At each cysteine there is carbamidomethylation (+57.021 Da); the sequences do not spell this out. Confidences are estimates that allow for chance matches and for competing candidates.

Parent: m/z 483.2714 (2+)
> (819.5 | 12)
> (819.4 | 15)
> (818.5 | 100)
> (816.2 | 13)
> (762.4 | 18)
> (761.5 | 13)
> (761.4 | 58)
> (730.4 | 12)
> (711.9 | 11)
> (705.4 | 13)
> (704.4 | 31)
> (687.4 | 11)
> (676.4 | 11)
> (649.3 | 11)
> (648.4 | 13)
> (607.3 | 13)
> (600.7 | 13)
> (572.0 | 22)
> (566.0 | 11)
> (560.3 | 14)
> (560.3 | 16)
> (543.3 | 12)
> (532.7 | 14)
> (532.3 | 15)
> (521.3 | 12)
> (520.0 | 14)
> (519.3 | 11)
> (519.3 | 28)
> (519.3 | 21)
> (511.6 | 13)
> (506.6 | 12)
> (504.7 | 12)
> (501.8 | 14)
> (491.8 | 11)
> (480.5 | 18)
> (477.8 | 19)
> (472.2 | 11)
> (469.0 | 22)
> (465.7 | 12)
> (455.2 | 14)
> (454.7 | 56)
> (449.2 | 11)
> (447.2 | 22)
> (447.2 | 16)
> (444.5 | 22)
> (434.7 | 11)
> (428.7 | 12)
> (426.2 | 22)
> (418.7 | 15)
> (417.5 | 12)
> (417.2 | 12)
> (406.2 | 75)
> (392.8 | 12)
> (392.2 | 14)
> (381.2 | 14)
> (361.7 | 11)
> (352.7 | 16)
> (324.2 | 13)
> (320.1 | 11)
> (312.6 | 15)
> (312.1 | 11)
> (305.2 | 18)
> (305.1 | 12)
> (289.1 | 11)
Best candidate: FGK(gg)ITSAK
Match confidence: 99%
Mods: a diglycine remnant of ubiquitin on K3
Theoretical neutral mass: 964.5342 Da
Mass error: -6.1 ppm
Share of listed intensity explained: 29%
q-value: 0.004
Protein: Polyadenylate-binding protein (PABP1D, A0AA51UD16)
Order not shown by the fragments: S6-K8
Annotated peaks:
305.2: y3
406.2: y4
519.3: y5
761.4: y6
818.5: y7
447.2: b3
560.3: b4
543.3: b4-NH3
730.4: b6-H2O

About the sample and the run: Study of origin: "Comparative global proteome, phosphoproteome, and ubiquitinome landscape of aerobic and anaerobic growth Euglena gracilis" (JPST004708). Taxonomy: Euglena gracilis. Sample details: strain: NIES-48; material: cells; treatment: anaerobic (sealed, dark, no shaking, 2 days); medium: nitrogen-free modified Cramer-Myers medium pH 3.5; extract: K-epsilon-GG ubiquitin remnant peptide enrichment; method: timsTOF HT, 60 min gradient, DDA. The proteins were cleaved with trypsin. MS2 resolution: low (0.5 m/z tolerance).